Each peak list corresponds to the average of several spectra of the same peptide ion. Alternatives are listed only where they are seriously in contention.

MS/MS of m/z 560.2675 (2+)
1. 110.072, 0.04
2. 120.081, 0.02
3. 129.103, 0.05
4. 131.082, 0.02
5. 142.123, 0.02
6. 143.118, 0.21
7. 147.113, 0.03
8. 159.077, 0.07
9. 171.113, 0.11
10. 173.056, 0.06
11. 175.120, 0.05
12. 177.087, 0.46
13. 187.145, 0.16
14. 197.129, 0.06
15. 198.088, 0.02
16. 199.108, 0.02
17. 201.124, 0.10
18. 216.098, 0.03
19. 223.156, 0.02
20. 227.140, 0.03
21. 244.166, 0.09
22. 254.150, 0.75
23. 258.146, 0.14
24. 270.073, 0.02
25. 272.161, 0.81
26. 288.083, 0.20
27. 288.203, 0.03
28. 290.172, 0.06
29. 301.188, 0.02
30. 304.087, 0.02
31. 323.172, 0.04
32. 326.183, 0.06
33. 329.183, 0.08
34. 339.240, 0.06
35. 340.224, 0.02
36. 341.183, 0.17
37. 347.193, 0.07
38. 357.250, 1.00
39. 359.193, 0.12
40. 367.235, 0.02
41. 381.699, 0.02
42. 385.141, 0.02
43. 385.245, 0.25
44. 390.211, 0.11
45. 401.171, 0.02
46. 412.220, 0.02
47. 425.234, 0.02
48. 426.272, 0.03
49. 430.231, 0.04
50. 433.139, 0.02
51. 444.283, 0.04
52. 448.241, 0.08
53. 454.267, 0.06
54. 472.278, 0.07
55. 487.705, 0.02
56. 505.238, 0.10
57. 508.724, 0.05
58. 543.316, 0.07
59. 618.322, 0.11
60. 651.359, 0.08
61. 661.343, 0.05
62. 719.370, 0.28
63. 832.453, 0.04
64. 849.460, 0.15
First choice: DGDITLDASGR - fairly high, 90%
Modified residues: none; Formula: C44H74N14O20; Monoisotopic mass: 1118.5204 Da; Cleavages seen: 7 of 10
Annotated peaks:
- 173.056: b2+
- 175.120: y1+
- 270.073: b3-H2O+
- 288.083: b3+
- 390.211: y4+
- 401.171: b4+
- 505.238: y5+
- 618.322: y6+
- 719.370: y7+
- 832.453: y8+

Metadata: This sample is of Escherichia coli origin. The fragmentation method was HCD.